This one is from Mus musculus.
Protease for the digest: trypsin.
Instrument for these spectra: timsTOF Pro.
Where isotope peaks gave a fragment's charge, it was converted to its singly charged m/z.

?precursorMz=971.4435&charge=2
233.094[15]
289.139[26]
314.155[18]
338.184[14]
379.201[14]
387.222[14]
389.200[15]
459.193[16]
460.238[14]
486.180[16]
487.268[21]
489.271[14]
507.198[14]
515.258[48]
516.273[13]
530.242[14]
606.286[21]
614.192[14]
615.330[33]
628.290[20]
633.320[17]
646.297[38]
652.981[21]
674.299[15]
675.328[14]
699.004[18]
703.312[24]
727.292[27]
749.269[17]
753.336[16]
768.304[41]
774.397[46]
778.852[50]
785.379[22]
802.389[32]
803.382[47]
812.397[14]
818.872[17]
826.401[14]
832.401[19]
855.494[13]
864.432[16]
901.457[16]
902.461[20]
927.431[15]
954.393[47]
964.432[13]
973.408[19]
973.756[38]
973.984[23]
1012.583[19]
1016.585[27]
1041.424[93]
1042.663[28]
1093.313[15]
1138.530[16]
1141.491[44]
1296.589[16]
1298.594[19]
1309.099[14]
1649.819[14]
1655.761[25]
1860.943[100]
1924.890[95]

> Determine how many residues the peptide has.
Number of residues: 16.

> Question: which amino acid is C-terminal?
Arginine, i.e. R.

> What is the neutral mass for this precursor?
(m/z − 1.00728) × 2 = 1940.872 Da.

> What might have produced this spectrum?
- TWVQMGVVSWNFDC(+57.02)GR (99%)

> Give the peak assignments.
507.198 → y4
768.304 → y6
954.393 → y7
1041.424 → y8
1296.589 → y11
515.258 → b4
646.297 → b5
703.312 → b6
802.389 → b7
901.457 → b8
818.872 → y14-H2O²⁺
628.290 → b5-H2O
785.379 → b7-NH3
487.268 → a4
675.328 → a6
774.397 → a7

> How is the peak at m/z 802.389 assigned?
At m/z 802.389 the ion is b7, which denotes the first 7 residues (TWVQMGV), charge 1+.

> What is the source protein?
Serine protease 46 (Prss46, Q5M8S2), residues 244 to 259.

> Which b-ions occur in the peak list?
b4, b5, b6, b7 and b8.

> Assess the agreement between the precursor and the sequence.
Taking 971.4404 as the calculated m/z, the error equals +3.2 ppm.